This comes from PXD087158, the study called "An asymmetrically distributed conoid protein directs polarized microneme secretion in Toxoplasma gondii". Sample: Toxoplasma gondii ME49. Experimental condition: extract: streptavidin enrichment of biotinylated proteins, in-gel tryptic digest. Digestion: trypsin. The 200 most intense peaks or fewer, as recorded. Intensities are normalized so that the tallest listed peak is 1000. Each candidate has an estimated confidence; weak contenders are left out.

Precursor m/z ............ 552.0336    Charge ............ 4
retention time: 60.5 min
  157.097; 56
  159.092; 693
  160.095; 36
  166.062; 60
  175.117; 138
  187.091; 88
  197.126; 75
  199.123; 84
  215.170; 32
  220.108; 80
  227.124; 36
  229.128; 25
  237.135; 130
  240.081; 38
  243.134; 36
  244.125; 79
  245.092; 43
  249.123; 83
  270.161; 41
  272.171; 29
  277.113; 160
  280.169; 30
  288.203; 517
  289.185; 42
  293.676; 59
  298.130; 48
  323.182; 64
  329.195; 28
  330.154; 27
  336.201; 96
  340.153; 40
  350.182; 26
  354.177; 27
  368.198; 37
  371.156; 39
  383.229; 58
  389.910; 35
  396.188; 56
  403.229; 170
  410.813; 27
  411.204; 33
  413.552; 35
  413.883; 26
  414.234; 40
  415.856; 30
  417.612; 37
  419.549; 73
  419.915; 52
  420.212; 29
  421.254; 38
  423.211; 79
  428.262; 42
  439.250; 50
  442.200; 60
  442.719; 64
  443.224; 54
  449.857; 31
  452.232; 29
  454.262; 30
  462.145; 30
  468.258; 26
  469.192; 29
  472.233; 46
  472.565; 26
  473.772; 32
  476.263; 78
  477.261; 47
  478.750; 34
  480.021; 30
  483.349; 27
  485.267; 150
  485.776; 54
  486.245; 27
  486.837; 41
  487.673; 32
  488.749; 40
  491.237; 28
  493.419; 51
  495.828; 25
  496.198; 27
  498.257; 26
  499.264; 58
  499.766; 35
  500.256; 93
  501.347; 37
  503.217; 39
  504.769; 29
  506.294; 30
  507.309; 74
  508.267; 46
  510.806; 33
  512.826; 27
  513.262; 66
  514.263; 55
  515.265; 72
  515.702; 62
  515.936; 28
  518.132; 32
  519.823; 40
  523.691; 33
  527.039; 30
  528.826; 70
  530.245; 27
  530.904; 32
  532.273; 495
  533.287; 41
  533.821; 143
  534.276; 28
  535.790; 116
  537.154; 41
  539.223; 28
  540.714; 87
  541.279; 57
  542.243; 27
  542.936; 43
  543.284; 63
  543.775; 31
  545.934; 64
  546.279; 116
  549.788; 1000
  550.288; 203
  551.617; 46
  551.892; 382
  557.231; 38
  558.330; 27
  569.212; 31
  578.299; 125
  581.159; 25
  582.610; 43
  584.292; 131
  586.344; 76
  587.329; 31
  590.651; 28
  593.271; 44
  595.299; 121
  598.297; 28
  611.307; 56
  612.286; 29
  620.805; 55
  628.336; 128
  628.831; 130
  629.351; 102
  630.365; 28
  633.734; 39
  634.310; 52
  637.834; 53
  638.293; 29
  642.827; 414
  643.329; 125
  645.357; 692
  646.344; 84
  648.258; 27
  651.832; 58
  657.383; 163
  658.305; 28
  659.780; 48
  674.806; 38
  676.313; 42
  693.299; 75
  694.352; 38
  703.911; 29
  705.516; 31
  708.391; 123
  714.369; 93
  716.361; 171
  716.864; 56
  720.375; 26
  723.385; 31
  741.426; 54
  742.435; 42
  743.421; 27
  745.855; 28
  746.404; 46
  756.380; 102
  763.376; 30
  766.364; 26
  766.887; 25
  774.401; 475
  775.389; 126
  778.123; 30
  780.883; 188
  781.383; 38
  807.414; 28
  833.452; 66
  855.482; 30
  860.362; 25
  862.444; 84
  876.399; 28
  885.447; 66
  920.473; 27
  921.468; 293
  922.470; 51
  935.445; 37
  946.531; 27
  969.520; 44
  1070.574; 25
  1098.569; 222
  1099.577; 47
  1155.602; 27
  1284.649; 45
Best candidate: VHVLHAPTNEWFEIEDLR
Confidence: 99%
Other possibilities: none in contention
Mods: none; Calculated mass: 2204.1015 Da; Backbone bonds with an ion: 14 of 17; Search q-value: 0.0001; Neutral mass: 2204.105 Da; Order not fixed by the main ion series: V1-H2, L4-H5, P7-T8
Ion assignments: imm. W (159.092) | imm. W isotope (160.095) | y1 (175.117) | b2 (237.135) | internal EI (243.134) | y2 (288.203) | b5^2 (293.676) | y5^2 (323.182) | b6^2 (329.195) | b3 (336.201) | y3 (403.229) | internal VLHA (421.254) | y7-H2O^2 (452.232) | b9-H2O^2 (476.263) | b9^2 (485.267) | y4-H2O (514.263) | y4 (532.273) | b10-NH3^2 (541.279) | b10^2 (549.788) | b10^2 isotope (550.288) | b5 (586.344) | y5-NH3 (628.336) | b11-NH3^2 (634.310) | b11^2 (642.827) | b11^2 isotope (643.329) | y5 (645.357) | b6 (657.383) | b12^2 (716.361) | b12^2 isotope (716.864) | y12-NH3^2 (766.364) | y6 (774.401) | b13^2 (780.883) | b13^2 isotope (781.383) | b8 (855.482) | y7 (921.468) | y7 isotope (922.470) | b9 (969.520) | a10 (1070.574) | b10 (1098.569) | b10 isotope (1099.577) | b11 (1284.649)